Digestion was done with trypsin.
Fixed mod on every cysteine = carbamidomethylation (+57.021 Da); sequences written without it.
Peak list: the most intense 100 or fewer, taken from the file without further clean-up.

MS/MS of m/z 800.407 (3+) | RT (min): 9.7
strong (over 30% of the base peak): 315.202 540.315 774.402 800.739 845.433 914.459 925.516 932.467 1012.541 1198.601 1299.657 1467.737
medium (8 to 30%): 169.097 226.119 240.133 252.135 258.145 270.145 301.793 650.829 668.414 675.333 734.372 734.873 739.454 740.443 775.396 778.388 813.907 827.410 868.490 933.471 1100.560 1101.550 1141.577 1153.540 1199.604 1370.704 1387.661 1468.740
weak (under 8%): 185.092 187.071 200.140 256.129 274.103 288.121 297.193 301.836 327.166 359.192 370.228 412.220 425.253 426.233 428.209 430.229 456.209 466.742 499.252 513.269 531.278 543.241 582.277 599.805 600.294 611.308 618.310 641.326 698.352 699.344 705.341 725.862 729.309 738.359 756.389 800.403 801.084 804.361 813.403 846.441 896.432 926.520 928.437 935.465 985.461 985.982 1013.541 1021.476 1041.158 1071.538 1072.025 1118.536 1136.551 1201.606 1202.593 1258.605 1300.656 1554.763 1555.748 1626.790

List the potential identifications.
KETATSGVASPATGESGEAKPQPAK
How sure: 99%

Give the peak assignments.
- internal PA, 169.097
- internal SP, 185.092
- internal GE, 187.071
- y2-H2O, 200.140
- internal PQ, 226.119
- b2-H2O, 240.133
- internal PAT-H2O, 252.135
- internal ASP, 256.129
- b2, 258.145
- internal PAT, 270.145
- internal GES, 274.103
- internal TGE, 288.121
- y3-H2O, 297.193
- y3, 315.202
- internal ASPA, 327.166
- b3, 359.192
- y7 2+, 370.228
- b4-H2O, 412.220
- y4-H2O, 425.253
- y4-NH3, 426.233
- b4, 430.229
- internal PATGE, 456.209
- b10 2+, 466.742
- b5-H2O, 513.269
- b5, 531.278
- y5, 540.315
- internal PATGES, 543.241
- y12 2+, 599.805
- b6-H2O, 600.294
- b6, 618.310
- y13-H2O 2+, 641.326
- y6, 668.414
- b7, 675.333
- y15-NH3 2+, 725.862
- y15 2+, 734.372
- y7, 739.454
- b8-H2O, 756.389
- b8, 774.402
- precursor 3+, 800.403
- y17 2+, 813.403
- b9-H2O, 827.410
- b9, 845.433
- b9 isotope, 846.441
- y8, 868.490
- b10-H2O, 914.459
- y9, 925.516
- y9 isotope, 926.520
- b10, 932.467
- b10 isotope, 933.471
- y10, 1012.541
- y10 isotope, 1013.541
- y23 2+, 1071.538
- b12, 1100.560
- b24-NH3 2+, 1118.536
- y11, 1141.577
- y12, 1198.601
- y12 isotope, 1199.604
- b13, 1201.606
- b14, 1258.605
- y13, 1299.657
- y13 isotope, 1300.656
- y14, 1370.704
- b15, 1387.661
- y15, 1467.737
- y15 isotope, 1468.740
- y16, 1554.763

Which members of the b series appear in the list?
b2, b3, b4, b5, b6, b7, b8, b9, b10, b12, b13, b14 and b15.

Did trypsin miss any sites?
The count is 1, after K1.

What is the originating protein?
Ribosome maturation protein SDO1 (SMACR_01910, A0A8S8ZYL1), residues 156 to 180.